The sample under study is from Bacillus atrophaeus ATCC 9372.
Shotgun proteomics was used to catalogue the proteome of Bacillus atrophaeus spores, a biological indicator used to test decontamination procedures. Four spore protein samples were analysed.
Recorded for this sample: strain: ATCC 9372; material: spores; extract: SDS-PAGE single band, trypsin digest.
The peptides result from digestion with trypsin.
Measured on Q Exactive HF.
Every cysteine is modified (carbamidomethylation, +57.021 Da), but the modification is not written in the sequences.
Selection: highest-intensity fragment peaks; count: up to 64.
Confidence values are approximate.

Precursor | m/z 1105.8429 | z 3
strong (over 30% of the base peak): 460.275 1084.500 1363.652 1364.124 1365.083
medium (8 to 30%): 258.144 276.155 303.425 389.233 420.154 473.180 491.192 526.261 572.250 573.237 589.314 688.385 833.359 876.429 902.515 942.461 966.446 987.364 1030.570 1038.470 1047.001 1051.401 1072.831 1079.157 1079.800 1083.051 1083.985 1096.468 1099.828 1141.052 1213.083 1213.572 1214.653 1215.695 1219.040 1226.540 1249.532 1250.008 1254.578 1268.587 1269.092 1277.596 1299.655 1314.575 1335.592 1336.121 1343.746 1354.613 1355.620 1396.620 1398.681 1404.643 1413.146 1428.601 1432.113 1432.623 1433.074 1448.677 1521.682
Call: GM[Oxidation]NTAVGDEGGFAPNLGSNEEALQTIVEAIEK and a potassium ion in place of a proton (+37.956 Da), position not fixed by the fragments
Reliability: 0.40
Next best: none in contention
Ions assigned: y2-H2O 258.144, y2 276.155, y3 389.233, b4 420.154, y4 460.275, b5-H2O 473.180, b5 491.192, b6-CH4SO 526.261, b6-H2O 572.250, b6-NH3 573.237, y5 589.314, y6 688.385, y8 902.515, y9 1030.570, y19^2+ 1047.001, parent-CH4SO^3+ 1084.500, parent-H2O^3+ 1099.828, y23^2+ 1213.083, y24-H2O^2+ 1268.587, y24-NH3^2+ 1269.092, y24^2+ 1277.596, y12 1343.746, y26-H2O^2+ 1354.613, y26^2+ 1363.652, y27-NH3^2+ 1404.643, y27^2+ 1413.146, y28^2+ 1448.677